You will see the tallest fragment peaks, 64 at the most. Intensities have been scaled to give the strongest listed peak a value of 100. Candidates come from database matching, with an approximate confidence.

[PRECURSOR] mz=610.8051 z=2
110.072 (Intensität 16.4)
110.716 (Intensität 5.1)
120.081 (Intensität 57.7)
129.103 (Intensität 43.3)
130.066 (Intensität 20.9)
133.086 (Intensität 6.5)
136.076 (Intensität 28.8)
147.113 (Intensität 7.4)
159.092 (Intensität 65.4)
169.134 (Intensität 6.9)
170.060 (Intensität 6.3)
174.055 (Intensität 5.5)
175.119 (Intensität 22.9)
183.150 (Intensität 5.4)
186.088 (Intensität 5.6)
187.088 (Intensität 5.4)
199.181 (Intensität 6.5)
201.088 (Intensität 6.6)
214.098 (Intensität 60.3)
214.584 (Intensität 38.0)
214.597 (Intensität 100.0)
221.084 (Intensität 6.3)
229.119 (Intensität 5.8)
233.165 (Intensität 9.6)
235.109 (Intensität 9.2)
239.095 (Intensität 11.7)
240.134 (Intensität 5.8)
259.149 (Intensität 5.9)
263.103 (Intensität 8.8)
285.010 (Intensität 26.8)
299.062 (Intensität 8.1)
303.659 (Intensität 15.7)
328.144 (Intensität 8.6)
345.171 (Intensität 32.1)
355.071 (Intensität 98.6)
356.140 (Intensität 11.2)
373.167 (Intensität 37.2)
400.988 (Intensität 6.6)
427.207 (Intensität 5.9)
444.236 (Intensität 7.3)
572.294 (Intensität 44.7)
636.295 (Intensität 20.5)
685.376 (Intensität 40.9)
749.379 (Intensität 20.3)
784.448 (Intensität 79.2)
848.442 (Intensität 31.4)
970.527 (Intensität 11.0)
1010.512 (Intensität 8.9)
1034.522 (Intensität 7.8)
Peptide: WWVLGAWM[Oxidation]R (prob. 99%)
Modifications: oxidation on M8
Mass error: -0.3 ppm
Bonds covered: 5 of 8
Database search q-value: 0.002
Source protein: Mitochondrial import inner membrane translocase subunit Tim29 (TIMM29, Q9BSF4)
Order not shown by the fragments: G5-M8
Annotated peaks: W immonium at 159.09, y1 at 175.12, a2 at 345.17, b2 at 373.17, a3 at 444.24, y5-CH4SO at 572.29, y5 at 636.30, y6-CH4SO at 685.38, y6 at 749.38, y7-CH4SO at 784.45, y7 at 848.44, y8-CH4SO at 970.53, y8 at 1034.52

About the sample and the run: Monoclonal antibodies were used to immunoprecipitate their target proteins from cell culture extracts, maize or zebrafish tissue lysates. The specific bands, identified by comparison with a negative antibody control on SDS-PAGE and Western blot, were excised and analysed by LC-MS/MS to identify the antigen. Cleavage enzyme: trypsin. Spectra were acquired by HCD fragmentation.